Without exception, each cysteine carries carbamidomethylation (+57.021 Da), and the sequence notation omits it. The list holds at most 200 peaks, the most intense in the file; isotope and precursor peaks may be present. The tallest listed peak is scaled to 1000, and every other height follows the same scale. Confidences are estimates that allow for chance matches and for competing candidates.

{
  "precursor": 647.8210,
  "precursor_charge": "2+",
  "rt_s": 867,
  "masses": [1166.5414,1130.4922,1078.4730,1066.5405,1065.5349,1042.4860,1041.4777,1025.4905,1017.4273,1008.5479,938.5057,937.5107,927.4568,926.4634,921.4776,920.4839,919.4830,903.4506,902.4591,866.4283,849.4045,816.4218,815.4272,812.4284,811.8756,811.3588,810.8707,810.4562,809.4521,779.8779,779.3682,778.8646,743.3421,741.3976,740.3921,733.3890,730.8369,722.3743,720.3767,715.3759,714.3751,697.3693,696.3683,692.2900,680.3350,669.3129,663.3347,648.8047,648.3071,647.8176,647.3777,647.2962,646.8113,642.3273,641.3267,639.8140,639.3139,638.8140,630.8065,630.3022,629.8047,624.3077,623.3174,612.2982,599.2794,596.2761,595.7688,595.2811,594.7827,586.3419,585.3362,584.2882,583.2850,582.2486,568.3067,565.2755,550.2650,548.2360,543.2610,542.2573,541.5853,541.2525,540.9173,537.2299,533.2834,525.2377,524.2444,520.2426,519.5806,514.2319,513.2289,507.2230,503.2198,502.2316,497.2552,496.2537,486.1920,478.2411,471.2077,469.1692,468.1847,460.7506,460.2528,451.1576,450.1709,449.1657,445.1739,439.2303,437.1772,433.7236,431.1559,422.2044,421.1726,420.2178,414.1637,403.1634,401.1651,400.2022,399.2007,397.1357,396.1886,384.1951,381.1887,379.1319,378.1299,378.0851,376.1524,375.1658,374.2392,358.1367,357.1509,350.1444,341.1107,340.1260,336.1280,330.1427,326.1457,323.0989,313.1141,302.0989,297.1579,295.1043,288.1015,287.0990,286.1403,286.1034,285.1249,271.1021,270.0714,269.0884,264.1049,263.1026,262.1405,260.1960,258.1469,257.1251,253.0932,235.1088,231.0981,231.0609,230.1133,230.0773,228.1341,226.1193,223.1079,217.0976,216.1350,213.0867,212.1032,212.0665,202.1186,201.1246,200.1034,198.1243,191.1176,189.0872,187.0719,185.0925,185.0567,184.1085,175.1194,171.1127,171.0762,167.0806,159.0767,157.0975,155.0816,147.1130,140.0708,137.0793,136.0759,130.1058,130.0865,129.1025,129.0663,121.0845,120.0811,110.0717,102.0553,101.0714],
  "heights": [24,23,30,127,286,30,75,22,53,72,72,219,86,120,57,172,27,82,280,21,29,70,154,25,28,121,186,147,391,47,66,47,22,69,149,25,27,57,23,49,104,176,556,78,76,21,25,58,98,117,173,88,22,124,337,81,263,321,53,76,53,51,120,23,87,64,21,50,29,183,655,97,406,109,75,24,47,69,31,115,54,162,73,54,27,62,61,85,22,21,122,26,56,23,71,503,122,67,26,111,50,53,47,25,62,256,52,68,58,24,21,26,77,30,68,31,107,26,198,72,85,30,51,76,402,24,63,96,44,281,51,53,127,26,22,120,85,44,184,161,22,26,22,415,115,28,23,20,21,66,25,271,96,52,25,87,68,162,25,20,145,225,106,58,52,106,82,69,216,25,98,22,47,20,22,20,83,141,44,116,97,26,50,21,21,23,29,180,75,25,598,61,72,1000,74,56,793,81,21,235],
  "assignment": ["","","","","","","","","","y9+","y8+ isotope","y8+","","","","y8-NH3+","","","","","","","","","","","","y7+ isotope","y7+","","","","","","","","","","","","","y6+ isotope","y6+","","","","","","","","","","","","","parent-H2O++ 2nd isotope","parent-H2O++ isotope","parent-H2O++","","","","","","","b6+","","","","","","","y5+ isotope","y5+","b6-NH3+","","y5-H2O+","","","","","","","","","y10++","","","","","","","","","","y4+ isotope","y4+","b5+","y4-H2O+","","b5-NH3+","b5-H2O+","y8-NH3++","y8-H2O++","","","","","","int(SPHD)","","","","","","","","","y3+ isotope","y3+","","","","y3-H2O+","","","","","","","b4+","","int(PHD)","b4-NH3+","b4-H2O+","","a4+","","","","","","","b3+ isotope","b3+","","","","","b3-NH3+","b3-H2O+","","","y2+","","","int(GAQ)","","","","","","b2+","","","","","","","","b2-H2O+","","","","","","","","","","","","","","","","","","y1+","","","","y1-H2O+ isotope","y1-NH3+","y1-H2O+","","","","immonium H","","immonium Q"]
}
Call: DNGAQIISPHDK
Conf.: 0.99
Alternatives: n/a
Modifications: none
Molecular formula: C54H87N17O20
Monoisotopic mass: 1293.6313 Da
Mass error: -3.0 ppm
Protein match: Phosphopentomutase (PGM2, Q96G03)
Residues: 179-190
Taxon: Homo sapiens

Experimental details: Source species: Homo sapiens. Sample details: run type: fraction series; strain: Hep3B; material: cells; health: hepatocellular carcinoma; method: Q Exactive, data-dependent LC-MS/MS; fraction: fraction 18. MS2 fragmentation method: HCD.